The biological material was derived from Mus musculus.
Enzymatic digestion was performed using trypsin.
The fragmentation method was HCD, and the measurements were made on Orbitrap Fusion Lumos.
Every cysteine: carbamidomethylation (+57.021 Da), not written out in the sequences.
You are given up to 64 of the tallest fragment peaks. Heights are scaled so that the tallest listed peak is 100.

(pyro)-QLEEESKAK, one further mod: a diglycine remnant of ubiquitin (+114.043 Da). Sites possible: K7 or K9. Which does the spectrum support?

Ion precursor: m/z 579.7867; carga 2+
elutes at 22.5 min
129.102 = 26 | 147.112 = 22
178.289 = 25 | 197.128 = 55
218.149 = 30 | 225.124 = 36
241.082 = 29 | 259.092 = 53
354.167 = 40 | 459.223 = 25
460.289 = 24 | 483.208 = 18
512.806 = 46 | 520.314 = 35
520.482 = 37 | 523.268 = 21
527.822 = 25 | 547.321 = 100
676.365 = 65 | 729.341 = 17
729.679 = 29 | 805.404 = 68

A fit to y1 at 147.112 and y2 at 218.149 is obtained with K7 and not with K9. K7 is the site: (pyro)-QLEEESK(gg)AK.

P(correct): 99%
Peak assignments:
- y4, 547.321
- y6, 805.404
- y5, 676.365
- a2, 197.128
- internal EE, 259.092
- b3, 354.167
- b2, 225.124
- y2, 218.149
- internal EE-H2O, 241.082
- y1-H2O, 129.102
- internal ESK(gg), 459.223
- y3, 460.289
- y1, 147.112
- b4, 483.208